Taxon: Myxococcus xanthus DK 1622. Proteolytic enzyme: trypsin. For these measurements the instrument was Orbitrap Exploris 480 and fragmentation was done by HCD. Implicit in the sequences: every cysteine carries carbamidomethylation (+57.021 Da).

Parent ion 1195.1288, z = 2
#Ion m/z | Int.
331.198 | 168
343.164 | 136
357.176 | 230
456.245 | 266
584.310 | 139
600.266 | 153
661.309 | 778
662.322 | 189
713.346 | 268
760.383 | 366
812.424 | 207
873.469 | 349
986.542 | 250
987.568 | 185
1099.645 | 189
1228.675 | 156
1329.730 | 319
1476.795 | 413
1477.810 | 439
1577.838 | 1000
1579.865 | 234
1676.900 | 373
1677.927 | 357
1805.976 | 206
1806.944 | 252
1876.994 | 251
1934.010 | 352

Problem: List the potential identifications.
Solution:
- IAGDVGAEVTFTEILLVGGSESPK | 99%

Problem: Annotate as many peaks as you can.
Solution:
y3 331.198
b4 357.176
b5 456.245
b7 584.310
y7 661.309
b8 713.346
y8 760.383
b9 812.424
y9 873.469
y10 986.542
y11 1099.645
y12 1228.675
y13 1329.730
y14 1476.795
y14 isotope 1477.810
y15 1577.838
y16 1676.900
y17 1805.976
y18 1876.994
y19 1934.010

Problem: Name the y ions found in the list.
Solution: y3, y7, y8, y9, y10, y11, y12, y13, y14, y15, y16, y17, y18 and y19.

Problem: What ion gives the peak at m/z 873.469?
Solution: The peak at m/z 873.469 is the ion y9, which here means the last 9 residues (LVGGSESPK), charge 1+.

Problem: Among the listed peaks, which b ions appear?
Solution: b4, b5, b7, b8 and b9.